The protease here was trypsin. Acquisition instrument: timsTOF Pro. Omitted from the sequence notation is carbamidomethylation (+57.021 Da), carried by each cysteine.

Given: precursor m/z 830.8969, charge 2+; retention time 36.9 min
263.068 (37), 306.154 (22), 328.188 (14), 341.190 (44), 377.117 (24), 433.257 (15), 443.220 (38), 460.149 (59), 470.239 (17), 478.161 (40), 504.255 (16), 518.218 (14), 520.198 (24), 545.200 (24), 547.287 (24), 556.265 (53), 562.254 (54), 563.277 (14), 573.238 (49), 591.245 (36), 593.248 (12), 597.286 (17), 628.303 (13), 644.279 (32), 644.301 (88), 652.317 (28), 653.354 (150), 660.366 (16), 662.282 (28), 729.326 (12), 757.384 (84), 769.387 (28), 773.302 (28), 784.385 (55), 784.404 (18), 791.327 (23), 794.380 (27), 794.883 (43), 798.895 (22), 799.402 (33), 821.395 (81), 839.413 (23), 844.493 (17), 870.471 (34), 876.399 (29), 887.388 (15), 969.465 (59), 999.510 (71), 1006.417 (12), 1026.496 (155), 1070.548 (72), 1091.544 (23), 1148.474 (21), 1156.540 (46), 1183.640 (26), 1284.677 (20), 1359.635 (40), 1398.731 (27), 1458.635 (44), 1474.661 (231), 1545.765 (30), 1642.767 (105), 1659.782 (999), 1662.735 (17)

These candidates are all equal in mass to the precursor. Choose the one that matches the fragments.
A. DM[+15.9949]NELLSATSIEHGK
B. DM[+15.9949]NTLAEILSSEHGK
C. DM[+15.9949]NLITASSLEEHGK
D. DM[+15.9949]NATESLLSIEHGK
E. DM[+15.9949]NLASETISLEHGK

B: DM[+15.9949]NTLAEILSSEHGK.

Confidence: 99%
Labelled peaks: 263.07 (b2); 341.19 (y3); 377.12 (b3); 460.15 (b4-H2O); 470.24 (y4); 478.16 (b4); 573.24 (b5-H2O); 591.25 (b5); 644.28 (b6-H2O); 644.30 (y6); 662.28 (b6); 729.33 (b13^2); 757.38 (y7); 773.30 (b7-H2O); 791.33 (b7); 798.90 (prec-CH4SO^2); 799.40 (prec-CH4SO^2+i); 870.47 (y8); 887.39 (b8-NH3); 999.51 (y9); 1070.55 (y10); 1183.64 (y11); 1284.68 (y12); 1398.73 (y13); 1545.77 (y14)